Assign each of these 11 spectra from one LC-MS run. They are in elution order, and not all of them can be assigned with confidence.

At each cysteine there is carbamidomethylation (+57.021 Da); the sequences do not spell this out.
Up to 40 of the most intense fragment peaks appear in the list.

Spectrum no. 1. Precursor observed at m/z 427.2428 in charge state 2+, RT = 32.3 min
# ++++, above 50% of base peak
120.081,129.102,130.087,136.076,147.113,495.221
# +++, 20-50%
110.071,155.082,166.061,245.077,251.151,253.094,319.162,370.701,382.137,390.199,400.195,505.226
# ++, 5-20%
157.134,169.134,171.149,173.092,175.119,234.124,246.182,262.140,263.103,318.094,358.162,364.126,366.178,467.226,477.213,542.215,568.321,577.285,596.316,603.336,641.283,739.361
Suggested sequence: IHDEIVK
Confidence: 99%
Mods: none
Bonds covered: 6 of 6
Source protein: Penicillin-binding protein, transpeptidase domain protein (ftsI, D5RCE1)
Protein positions: 141-147
Protein's organism: Fusobacterium nucleatum
Order not fixed by the main ion series: none
Fragment matches:
  129.102 y1-H2O
  147.113 y1
  130.087 y1-NH3
  495.221 b4
  110.071 imm H
  382.137 internal HDE
  370.701 y6++
  251.151 b2
  477.213 b4-H2O
  246.182 y2
  358.162 internal DEI
  467.226 a4
  603.336 y5
  364.126 internal HDE-H2O
  366.178 b3

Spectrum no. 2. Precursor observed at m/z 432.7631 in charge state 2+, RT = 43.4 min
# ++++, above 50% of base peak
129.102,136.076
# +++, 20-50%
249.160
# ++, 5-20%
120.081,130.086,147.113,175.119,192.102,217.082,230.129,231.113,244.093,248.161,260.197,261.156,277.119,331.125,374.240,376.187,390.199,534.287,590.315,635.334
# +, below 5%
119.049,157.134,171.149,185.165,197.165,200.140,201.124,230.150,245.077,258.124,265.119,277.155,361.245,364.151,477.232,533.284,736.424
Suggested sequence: no peptide assigned

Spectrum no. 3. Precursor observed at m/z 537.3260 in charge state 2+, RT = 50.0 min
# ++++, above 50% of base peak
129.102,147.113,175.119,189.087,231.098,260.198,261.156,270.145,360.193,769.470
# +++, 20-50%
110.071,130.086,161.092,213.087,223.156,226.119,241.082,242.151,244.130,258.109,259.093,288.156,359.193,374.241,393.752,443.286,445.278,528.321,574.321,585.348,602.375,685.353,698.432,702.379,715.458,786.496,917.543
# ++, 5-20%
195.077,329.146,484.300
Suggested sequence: STVALTGIRR
Confidence: 99%
Mods: none
Bonds covered: 5 of 9
Source protein: Heavy metal translocating P-type ATPase (HMPREF0397_1123, D5RD38)
Protein positions: 135-144
Protein's organism: Fusobacterium nucleatum
Order not fixed by the main ion series: S1-T2, T6-R9
Fragment matches:
  175.119 y1
  270.145 b3-H2O
  769.470 y7-NH3
  189.087 b2
  585.348 y5-NH3
  602.375 y5
  786.496 y7
  288.156 b3
  443.286 y8++
  359.193 b4
  528.321 p-H2O++
  698.432 y6-NH3
  715.458 y6
  393.752 y7++
  161.092 a2
  484.300 y4-NH3

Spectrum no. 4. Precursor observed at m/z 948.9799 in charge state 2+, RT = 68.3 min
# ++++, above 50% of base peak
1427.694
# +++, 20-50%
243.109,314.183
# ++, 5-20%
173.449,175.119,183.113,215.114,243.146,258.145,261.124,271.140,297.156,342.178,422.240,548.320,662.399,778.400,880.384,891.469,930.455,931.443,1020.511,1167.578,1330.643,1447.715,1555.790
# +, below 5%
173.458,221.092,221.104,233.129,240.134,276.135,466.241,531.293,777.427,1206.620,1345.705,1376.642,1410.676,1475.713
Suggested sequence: YGVEEIGTRENQVFQK
Confidence: 90%
Mods: none
Bonds covered: 4 of 15
Source protein: Autotransporter domain-containing protein (HMPREF0397_1414, D5RDX9)
Protein positions: 2012-2027
Protein's organism: Fusobacterium nucleatum
Order not fixed by the main ion series: Y1-G2, V3-I6, G7-Q12, F14-K16
Fragment matches:
  258.145 y2-NH3
  1447.715 a13
  422.240 y3
  1206.620 y10
  221.092 b2
  1475.713 b13
  1376.642 b12

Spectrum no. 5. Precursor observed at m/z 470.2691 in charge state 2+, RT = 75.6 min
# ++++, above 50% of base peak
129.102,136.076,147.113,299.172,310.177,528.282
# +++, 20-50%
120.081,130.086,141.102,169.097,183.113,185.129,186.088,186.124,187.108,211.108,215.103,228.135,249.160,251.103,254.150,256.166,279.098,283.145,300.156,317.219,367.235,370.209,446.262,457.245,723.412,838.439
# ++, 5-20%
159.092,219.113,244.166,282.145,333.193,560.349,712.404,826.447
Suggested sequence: INAIAFYK
Confidence: 70%
Alternative assignments: LNAIAFYK (confidence 30%)
Mass alone cannot separate the I and L versions.
Fragment matches (first sequence):
  136.076 imm Y
  147.113 y1
  310.177 y2
  129.102 y1-H2O
  528.282 y4
  299.172 b3
  457.245 y3
  256.166 internal AIA
  120.081 imm F
  130.086 y1-NH3
  228.135 b2
  185.129 internal AI
  186.088 internal NA
  370.209 internal NAIA
  211.108 b2-NH3
  712.404 y6
  282.145 b3-NH3
  826.447 y7
  219.113 internal AF

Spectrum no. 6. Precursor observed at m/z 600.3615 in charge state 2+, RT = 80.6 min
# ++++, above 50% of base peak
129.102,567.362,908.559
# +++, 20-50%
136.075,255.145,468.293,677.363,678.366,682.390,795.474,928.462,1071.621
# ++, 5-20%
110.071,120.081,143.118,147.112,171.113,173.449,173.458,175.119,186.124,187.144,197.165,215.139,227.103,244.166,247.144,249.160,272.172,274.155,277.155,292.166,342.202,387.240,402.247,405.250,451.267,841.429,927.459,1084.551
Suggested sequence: KYLLDVPVPR
Confidence: 99%
Mods: none
Bonds covered: 8 of 9
Source protein: Beta-eliminating lyase (tnaA, D5RF17)
Protein positions: 3-12
Protein's organism: Fusobacterium nucleatum
Order not fixed by the main ion series: P7-V8
Fragment matches:
  567.362 y5
  908.559 y8
  468.293 y4
  1071.621 y9
  795.474 y7
  682.390 y6
  255.145 y2-NH3
  136.075 imm Y
  175.119 y1
  272.172 y2
  387.240 b3-H2O
  451.267 y4-NH3
  277.155 internal YL
  292.166 b2
  249.160 internal YL-CO
  405.250 b3
  274.155 b2-H2O
  342.202 internal LLD

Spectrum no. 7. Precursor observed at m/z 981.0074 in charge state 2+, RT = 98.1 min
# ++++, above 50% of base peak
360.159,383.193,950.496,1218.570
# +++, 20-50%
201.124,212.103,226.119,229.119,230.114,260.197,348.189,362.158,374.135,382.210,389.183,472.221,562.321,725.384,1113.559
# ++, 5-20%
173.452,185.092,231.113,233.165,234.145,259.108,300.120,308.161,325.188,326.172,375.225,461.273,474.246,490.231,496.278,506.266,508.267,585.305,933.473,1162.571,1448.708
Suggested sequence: QTIGLSTFYPQYTINSK
Confidence: 99%
Mods: none
Bonds covered: 9 of 16
Source protein: Outer membrane protein transport protein, Ompp1/FadL/TodX family (HMPREF0397_0080, D5RA45)
Protein positions: 310-326
Protein's organism: Fusobacterium nucleatum
Order not fixed by the main ion series: Q1-T2, I3-L5, S6-F8, P10-Q11, S16-K17
Fragment matches:
  950.496 y8
  383.193 b4-NH3
  212.103 b2-H2O
  348.189 y3
  562.321 y5
  389.183 internal YPQ
  1113.559 y9
  226.119 internal PQ
  725.384 y6
  201.124 internal LS
  382.210 b4-H2O
  230.114 b2
  461.273 y4
  325.188 b3-H2O
  326.172 b3-NH3
  490.231 internal PQYT
  933.473 y8-NH3
  1448.708 y12
  234.145 y2
  506.266 internal QYTI
  496.278 b5-NH3

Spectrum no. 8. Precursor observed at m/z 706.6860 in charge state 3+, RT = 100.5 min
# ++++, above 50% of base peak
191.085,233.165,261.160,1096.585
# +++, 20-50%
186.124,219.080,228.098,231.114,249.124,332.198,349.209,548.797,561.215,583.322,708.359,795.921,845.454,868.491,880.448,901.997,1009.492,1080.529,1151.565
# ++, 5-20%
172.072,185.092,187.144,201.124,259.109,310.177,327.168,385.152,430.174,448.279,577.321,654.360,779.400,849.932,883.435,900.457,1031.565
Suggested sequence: EFGNMVSASVPMTLAHGLEK
Confidence: 60%
Fragment matches:
  1096.585 y10
  249.124 a2
  868.491 y8
  583.322 y5
  561.215 b5-H2O
  548.797 y10++
  430.174 b4-H2O
  259.109 b2-H2O
  654.360 y6

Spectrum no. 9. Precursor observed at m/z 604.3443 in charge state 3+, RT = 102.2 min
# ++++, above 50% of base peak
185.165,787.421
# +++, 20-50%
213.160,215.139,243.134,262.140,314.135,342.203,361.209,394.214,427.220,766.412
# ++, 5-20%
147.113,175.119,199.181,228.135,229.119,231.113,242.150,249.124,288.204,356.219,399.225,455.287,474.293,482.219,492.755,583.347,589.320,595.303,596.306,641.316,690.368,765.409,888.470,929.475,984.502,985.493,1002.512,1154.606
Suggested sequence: LVEIIAGLNTPTDIVDK
Confidence: 95%
Mods: none
Bonds covered: 12 of 16
Source protein: 3-hydroxyacyl-CoA dehydrogenase, NAD binding domain protein (hbd, D5RAC0)
Protein positions: 145-161
Protein's organism: Fusobacterium nucleatum
Order not fixed by the main ion series: L1-V2, I5-L8
Fragment matches:
  185.165 a2
  787.421 y7
  213.160 b2
  342.203 b3
  314.135 internal PTD
  215.139 internal EI-CO
  243.134 internal EI
  262.140 y2
  427.220 internal PTDI
  394.214 y7++
  361.209 y3
  984.502 y9-H2O
  690.368 y6
  242.150 internal IAG
  455.287 b4
  474.293 y4
  228.135 internal LN
  229.119 internal VE
  888.470 y8
  985.493 y9-NH3
  147.113 y1
  589.320 y5
  641.316 internal PTDIVD
  492.755 y9-H2O++
  356.219 internal EII
  1154.606 y11-H2O
  1002.512 y9

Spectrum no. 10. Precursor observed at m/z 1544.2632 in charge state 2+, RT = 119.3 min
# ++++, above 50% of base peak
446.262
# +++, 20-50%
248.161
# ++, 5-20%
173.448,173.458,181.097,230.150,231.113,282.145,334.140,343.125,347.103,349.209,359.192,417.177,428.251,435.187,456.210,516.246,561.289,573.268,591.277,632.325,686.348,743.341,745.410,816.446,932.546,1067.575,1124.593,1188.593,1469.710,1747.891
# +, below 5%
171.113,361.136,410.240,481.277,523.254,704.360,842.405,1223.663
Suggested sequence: DAFTVGIVDDVTHTSLEVGPAM(+15.99)ALADPTTK
Confidence: 90%
Mods: oxidation on M22
Bonds covered: 12 of 29
Source protein: Pyruvate synthase (nifJ, D5RD18)
Protein positions: 388-417
Protein's organism: Fusobacterium nucleatum
Order not fixed by the main ion series: D1-F3, V5-G6, V8-V18, G19-M22, T29-K30
Fragment matches:
  446.262 y4
  248.161 y2
  417.177 b4-H2O
  632.325 y6
  561.289 y5
  516.246 b5-H2O
  428.251 y4-H2O
  435.187 b4
  1124.593 y12-CH4SO
  591.277 b6
  573.268 b6-H2O
  1188.593 y12
  349.209 y3
  334.140 b3
  816.446 y8
  686.348 b7-H2O
  230.150 y2-H2O
  1067.575 y11-CH4SO
  745.410 y7
  704.360 b7
  171.113 internal GI
  1223.663 y13-CH4SO

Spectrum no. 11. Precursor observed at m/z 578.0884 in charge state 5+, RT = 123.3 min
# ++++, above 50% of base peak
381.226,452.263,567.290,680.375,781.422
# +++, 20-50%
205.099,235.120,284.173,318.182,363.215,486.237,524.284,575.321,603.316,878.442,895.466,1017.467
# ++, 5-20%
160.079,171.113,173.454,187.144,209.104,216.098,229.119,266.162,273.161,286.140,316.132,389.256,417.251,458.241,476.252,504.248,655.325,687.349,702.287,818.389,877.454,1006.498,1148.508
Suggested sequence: FGIVEGLMTTIHAYTNDQNTLDAPHK
Confidence: 90%
Mods: none
Bonds covered: 11 of 25
Source protein: Glyceraldehyde-3-phosphate dehydrogenase (gap, D5RAR0)
Protein positions: 167-192
Protein's organism: Fusobacterium nucleatum
Order not fixed by the main ion series: F1-G2, E5-G6, L7-Q18, H25-K26
Fragment matches:
  381.226 y3
  567.290 y5
  680.375 y6
  452.263 y4
  781.422 y7
  895.466 y8
  235.120 internal PH
  318.182 b3
  284.173 y2
  603.316 b6
  575.321 a6
  205.099 b2
  363.215 y3-H2O
  878.442 y8-NH3
  286.140 internal VEG
  266.162 y2-H2O
  209.104 internal HA
  229.119 internal VE
  417.251 b4
  216.098 internal TN
  877.454 y8-H2O
  1006.498 y9-NH3
  171.113 internal GI
  389.256 a4

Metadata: Sampled organism(s): Fusobacterium nucleatum subsp. nucleatum ATCC 23726. Sample conditions: strain: ATCC 23726; material: cells; genome: NZ_CP028109.1. The digest was prepared with trypsin. Fragmentation by HCD; spectra measured on Orbitrap Fusion.